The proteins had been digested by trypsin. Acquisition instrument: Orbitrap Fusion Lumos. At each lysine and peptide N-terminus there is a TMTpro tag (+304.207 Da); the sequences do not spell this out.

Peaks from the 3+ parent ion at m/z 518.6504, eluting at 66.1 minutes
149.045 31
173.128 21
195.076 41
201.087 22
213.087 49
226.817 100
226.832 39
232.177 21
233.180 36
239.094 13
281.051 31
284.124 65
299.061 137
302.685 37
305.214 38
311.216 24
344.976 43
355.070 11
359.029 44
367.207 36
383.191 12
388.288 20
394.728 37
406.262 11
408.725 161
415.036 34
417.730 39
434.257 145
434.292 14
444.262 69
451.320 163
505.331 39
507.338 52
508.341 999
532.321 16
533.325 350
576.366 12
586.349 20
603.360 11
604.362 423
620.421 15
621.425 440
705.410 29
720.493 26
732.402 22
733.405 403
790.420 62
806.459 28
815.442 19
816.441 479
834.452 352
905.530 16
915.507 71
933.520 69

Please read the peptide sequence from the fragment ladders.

Neutral mass 1552.929 Da (precursor m/z 518.6504, 3+).

Series: y; read from: C-terminus; start: water plus a proton (19.018):
y1 451.320: +432.302 = K(+304.21)
y2 508.341: +57.021 = G
y3 621.425: +113.084 = L/I
y4 720.493: +99.068 = V
From the final y ion to the full peptide (MH+): 833.44 = an unassigned stretch

b series from the N-terminal end, starting value H+ (1.007):
b1 434.257: +433.250 = E with the terminal +304.21
b2 533.325: +99.068 = V
b3 604.362: +71.037 = A
b4 733.405: +129.043 = E
b5 834.452: +101.047 = T
b6 933.520: +99.068 = V
What is left from the last b ion to MH+ less water: 602.41 = an unassigned stretch

The peptide assignment is EVAETVLGK, for which the calculated mass is 1552.932 Da. These steps cannot tell L from I.

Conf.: 0.99
Labelled peaks: y1 451.320, y2 508.341, y3 621.425, y3 2+ 311.216, y4 720.493, b1 434.257, b2 533.325, b3 604.362, b4 733.405, b5 834.452, b6 933.520, y1-NH3 434.292, b3-H2O 586.349, b5-H2O 816.441, b6-H2O 915.507, a1 406.262, a2 505.331, a3 576.366, a4 705.410, a5 806.459, a6 905.530, internal AE 201.087, whole tag 305.214